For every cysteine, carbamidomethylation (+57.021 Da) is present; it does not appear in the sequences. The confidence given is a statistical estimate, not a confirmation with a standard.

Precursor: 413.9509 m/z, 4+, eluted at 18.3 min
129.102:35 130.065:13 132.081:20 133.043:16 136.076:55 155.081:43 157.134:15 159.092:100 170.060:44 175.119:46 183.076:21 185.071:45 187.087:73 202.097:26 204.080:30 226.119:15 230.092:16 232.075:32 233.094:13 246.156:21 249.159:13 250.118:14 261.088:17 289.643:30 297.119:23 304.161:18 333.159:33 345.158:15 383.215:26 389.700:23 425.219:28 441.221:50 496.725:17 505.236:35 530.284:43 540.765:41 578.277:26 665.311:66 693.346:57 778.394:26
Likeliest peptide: (pyro)-EANYIGSDKYFHAR
Estimated probability: 65%
Measured neutral mass: 1651.774 Da
Explained peaks:
mz,ion
175.119,y1 +R
246.156,y2 +A
383.215,y3 +H
530.284,y4 +F
693.346,y5 +Y
540.765,y9^2
183.076,b2 +(pyro)-EA
297.119,b3 +N
155.081,a2
136.076,immonium Y

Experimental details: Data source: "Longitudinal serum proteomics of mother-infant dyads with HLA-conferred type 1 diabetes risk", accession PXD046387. Taxonomy: Homo sapiens. Serum proteomes were profiled longitudinally in mother-infant dyads with HLA-conferred type 1 diabetes susceptibility, where infants were weaned to extensively hydrolyzed or regular infant formula. Maternal samples were taken in pregnancy, at delivery and postpartum, and infant samples from cord blood onward, to study feeding effects, dyad correlations and perinatal and age-related changes. Serum diluted in 8 M urea, reduced (DTT), alkylated (IAA), trypsin digested, SepPak desalted; 500 ng on EASY-nLC 1200 with 40 cm C18 column, Q Exactive HF, data-dependent top-15 HCD. Conditions of this sample: material: serum; clinical group: HLA-conferred type 1 diabetes risk; time: time of delivery. Proteins were digested with trypsin. Which instrument and fragmentation? Q Exactive HF and HCD.